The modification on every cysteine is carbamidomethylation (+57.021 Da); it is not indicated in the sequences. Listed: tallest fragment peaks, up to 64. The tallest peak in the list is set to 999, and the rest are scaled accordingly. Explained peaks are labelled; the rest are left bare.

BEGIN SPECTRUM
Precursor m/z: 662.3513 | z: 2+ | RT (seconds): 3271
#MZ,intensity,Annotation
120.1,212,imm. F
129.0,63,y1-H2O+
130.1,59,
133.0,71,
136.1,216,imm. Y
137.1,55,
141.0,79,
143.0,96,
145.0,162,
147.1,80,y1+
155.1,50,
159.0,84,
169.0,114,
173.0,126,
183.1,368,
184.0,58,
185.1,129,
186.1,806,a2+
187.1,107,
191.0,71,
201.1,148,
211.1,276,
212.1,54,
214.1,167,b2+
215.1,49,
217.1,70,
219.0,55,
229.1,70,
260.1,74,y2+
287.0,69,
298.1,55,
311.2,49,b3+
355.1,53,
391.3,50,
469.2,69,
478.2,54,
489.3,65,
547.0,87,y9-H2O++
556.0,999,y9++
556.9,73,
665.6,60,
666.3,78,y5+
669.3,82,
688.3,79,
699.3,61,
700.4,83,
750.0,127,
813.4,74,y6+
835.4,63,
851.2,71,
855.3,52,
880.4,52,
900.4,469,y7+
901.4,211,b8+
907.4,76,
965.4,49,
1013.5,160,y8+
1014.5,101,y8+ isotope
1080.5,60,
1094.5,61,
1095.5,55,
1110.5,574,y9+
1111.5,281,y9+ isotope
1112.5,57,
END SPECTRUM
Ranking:
1. NVPLSFNEYLK - almost certain
Modifications: none
Share of listed intensity explained: 54%
Bond coverage: 8 of 10
Protein match: Damage-control phosphatase YMR027W (YMR027W, Q04371)
Species: Saccharomyces cerevisiae
Measured neutral mass: 1322.688 Da
Termini: one end was not made by the enzyme
Order not shown by the fragments: N1-V2, N7-E8

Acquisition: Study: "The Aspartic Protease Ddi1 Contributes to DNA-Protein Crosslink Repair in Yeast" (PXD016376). The sample material stems from Saccharomyces cerevisiae. Experimental condition: material: chromatin fraction. The digest was prepared with trypsin. Which instrument and fragmentation? Orbitrap Fusion and HCD. The fragment scans are low resolution (about ±0.5 m/z).